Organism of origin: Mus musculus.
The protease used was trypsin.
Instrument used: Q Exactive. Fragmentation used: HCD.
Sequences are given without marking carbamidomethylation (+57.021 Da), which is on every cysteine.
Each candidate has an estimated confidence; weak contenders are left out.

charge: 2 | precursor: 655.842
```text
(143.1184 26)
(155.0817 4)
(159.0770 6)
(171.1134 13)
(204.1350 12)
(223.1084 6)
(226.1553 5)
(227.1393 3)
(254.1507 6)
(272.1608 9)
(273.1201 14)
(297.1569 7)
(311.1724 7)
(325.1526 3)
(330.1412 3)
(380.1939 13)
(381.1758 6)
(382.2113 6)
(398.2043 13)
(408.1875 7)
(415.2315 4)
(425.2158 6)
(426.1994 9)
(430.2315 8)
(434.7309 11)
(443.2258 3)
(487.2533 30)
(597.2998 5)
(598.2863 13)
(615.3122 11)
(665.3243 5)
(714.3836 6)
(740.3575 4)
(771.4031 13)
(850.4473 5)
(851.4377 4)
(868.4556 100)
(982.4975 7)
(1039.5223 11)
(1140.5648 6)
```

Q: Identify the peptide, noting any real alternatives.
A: GLTGNPGVQGPEGK
Probability: 99%

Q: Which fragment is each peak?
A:
- 143.1184: a2
- 155.0817: internal PG
- 159.0770: internal TG
- 171.1134: b2
- 204.1350: y2
- 254.1507: b3-H2O
- 272.1608: b3
- 273.1201: internal TGN
- 311.1724: b4-H2O
- 382.2113: internal PGVQ
- 415.2315: a5
- 425.2158: b5-H2O
- 426.1994: b5-NH3
- 430.2315: y4
- 434.7309: y9++
- 443.2258: b5
- 487.2533: y5
- 597.2998: b7
- 598.2863: y6-NH3
- 615.3122: y6
- 714.3836: y7
- 771.4031: y8
- 850.4473: y9-H2O
- 868.4556: y9
- 982.4975: y10
- 1039.5223: y11
- 1140.5648: y12